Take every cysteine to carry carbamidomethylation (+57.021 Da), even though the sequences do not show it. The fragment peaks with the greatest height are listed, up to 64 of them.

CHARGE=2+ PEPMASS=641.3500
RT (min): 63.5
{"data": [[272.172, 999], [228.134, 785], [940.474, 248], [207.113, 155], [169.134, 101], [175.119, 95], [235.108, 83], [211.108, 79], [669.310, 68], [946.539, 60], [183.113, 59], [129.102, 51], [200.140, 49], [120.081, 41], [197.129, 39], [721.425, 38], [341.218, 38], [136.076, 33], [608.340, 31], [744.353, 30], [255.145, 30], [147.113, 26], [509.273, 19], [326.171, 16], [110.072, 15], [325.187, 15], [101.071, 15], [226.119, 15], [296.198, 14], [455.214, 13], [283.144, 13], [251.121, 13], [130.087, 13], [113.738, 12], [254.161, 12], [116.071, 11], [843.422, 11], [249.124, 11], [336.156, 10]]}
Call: SFTPQLVQAYK
Confidence: 0.90
PTMs: none
Calculated monoisotopic mass: 1280.6765 Da
Precursor error: +7.0 ppm
Cleavages seen: 6 of 10
Neutral mass: 1280.685 Da
Stretches of unproven order: S1-F2, P4-Q5, Q8-Y10
Peak assignments: a2 at 207.113, b2 at 235.108, y8 at 946.539, y1-H2O at 129.102, imm(F) at 120.081, y6 at 721.425, imm(Y) at 136.076, y5 at 608.340, y1 at 147.113, y4 at 509.273, imm(Q) at 101.071, y1-NH3 at 130.087, b3 at 336.156
Probable co-eluting peptide: LNIPVEEVDPR/2 at m/z 640.85, with y1 at 175.119, b2 at 228.134, y2 at 272.172, b3 at 341.218, y6 at 744.353, y7 at 843.422, y8 at 940.474

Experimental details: Digest: trypsin. The mass spectrometer was Q Exactive.